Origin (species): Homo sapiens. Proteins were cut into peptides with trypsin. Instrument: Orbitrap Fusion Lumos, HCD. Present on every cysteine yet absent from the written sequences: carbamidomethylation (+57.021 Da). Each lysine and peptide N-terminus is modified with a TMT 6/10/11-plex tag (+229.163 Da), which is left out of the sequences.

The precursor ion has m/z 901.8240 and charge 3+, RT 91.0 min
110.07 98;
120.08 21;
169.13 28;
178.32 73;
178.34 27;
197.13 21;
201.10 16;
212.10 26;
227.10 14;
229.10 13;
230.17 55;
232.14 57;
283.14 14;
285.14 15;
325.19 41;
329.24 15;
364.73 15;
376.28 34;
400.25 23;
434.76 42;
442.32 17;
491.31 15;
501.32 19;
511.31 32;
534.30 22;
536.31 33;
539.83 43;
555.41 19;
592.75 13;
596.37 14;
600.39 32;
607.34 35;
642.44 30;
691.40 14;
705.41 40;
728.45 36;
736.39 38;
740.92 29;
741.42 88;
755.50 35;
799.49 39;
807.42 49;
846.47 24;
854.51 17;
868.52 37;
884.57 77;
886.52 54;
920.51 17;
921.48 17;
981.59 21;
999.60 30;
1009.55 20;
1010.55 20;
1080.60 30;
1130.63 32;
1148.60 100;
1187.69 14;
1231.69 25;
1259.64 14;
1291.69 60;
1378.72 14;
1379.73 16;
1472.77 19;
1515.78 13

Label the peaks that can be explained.
y1 +K 376.28, y2 +C 536.31, y3 +A 607.34, y4 +E 736.39, y5 +A 807.42, y6 +L 920.51, y8 +PM 1148.60, y11 +PVQ 1472.77, b3 +ALS 501.32, b4 +V 600.39, b5 +Q 728.45, b6 +A 799.49, b7 +S 886.52, b8 +L 999.60, b9 +M 1130.63, b10 +T 1231.69, y9-NH3 1259.64, b8-H2O 981.59, int. PVQ 325.19, tag ion 230.17

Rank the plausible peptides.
{"ALSVQASLMTPVQPMLAEACK": 0.99}

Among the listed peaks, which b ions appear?
b3, b4, b5, b6, b7, b8, b9 and b10.

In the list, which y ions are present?
y1, y2, y3, y4, y5, y6, y8 and y11.

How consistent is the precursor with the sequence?
Using the theoretical m/z of 901.8264, one obtains an error of -2.7 ppm.

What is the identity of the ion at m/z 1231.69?
m/z 1231.69 is b10: the first 10 residues (ALSVQASLMT), charge 1+.